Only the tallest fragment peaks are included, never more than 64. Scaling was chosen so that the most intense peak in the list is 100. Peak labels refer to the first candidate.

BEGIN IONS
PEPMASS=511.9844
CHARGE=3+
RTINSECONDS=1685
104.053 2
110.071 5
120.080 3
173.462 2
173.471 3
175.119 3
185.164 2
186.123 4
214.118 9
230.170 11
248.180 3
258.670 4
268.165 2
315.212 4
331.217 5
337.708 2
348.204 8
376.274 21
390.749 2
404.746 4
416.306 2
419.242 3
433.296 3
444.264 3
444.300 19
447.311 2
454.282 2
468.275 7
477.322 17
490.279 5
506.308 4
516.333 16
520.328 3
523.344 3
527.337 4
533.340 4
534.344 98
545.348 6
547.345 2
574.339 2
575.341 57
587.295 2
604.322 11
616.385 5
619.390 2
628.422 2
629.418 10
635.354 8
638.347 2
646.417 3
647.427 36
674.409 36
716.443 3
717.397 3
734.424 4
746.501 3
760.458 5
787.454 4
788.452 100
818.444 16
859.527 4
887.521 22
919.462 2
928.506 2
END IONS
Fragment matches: 376.274 (y1 +K[TMT6plex]); 477.322 (y2 +T); 534.344 (y3 +G); 647.427 (y4 +L); 746.501 (y5 +V); 331.217 (b1 +[TMT6plex]-T); 444.300 (b2 +L); 575.341 (b3 +M); 674.409 (b4 +V); 788.452 (b5 +N); 887.521 (b6 +V); 516.333 (y3-18); 258.670 (y3-18^2+); 629.418 (y4-18); 315.212 (y4-18^2+); 416.306 (a2); 547.345 (a3); 646.417 (a4); 760.458 (a5); 859.527 (a6); 506.308 (precursor-17^3+); 186.123 (int. VN-28); 214.118 (int. VN); 104.053 (immonium M); 230.170 (intact tag)
Candidate: [TMT6plex]-TLMVNVLGTK[TMT6plex], probability 0.99
Modified residues: a TMT 6/10/11-plex tag on the N-terminus and a TMT 6/10/11-plex tag on K10
Chemical formula: C63[13C]8H126N14[15N]2O18S
Calculated monoisotopic mass: 1532.9366 Da
Mass error: -3.4 ppm
Intensity explained: 77%
Bonds covered: 9 of 9
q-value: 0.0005
Taxon: Chaetomium thermophilum
Precursor neutral mass: 1532.931 Da
Residues the ladder does not order: none

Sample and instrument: organism=Thermochaetoides thermophila. Sample details: strain: CGMCC 3.17990; material: mycelium; medium: CCM medium; time: 3 days growth; temperature: 30, 50 and 55 °C mixed in one TMT set; fraction: 16. Digestion enzyme: trypsin. Measured on Q Exactive Plus (HCD).